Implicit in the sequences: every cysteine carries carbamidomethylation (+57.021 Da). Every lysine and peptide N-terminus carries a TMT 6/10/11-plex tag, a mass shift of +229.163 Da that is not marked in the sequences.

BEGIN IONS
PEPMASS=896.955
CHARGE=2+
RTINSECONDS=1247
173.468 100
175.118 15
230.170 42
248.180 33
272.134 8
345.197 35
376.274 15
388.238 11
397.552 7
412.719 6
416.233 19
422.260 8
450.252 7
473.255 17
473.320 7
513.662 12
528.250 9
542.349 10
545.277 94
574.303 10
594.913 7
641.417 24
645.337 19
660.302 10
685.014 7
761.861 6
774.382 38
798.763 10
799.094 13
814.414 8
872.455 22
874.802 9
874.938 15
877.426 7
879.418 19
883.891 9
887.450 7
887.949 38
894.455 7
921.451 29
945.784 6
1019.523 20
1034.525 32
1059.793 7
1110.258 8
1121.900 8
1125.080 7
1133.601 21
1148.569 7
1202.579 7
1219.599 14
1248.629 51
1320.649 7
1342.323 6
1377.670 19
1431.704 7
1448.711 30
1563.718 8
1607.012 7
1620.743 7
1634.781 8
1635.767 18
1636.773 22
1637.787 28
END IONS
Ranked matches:
- N(deam)AGTAEFLVDQQNR (0.99)
Modifications: deamidation on N1 | Molecular formula: C73[13C]4H122N21[15N]O27 | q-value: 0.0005 | Source protein: Pyruvate carboxylase (CTHT_0073000, G0SHQ5) | Protein positions: 309-322 | Observed mass: 1791.895 Da | Residues whose order the peaks leave open: Q11-N13
Peak identities: 175.118 [y1] | 545.277 [y4] | 660.302 [y5] | 872.455 [y7] | 1019.523 [y8] | 1148.569 [y9] | 1219.599 [y10] | 1320.649 [y11] | 1377.670 [y12] | 1448.711 [y13] | 345.197 [b1] | 416.233 [b2] | 473.255 [b3] | 574.303 [b4] | 645.337 [b5] | 774.382 [b6] | 921.451 [b7] | 1034.525 [b8] | 1133.601 [b9] | 1248.629 [b10] | 272.134 [y2-NH3] | 528.250 [y4-NH3] | 1202.579 [y10-NH3] | 388.238 [a2] | 887.949 [p-H2O++] | 230.170 [tag ion]

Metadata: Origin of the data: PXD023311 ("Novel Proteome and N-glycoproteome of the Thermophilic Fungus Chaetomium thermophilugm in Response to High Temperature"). In terms of species, the sample is from Thermochaetoides thermophila. Sample conditions: strain: CGMCC 3.17990; material: mycelium; medium: CCM medium; time: 3 days growth; temperature: 30, 50 and 55 °C mixed in one TMT set; fraction: 6. Digestion protease: trypsin. Instrument used: Q Exactive Plus. Fragmentation used: HCD.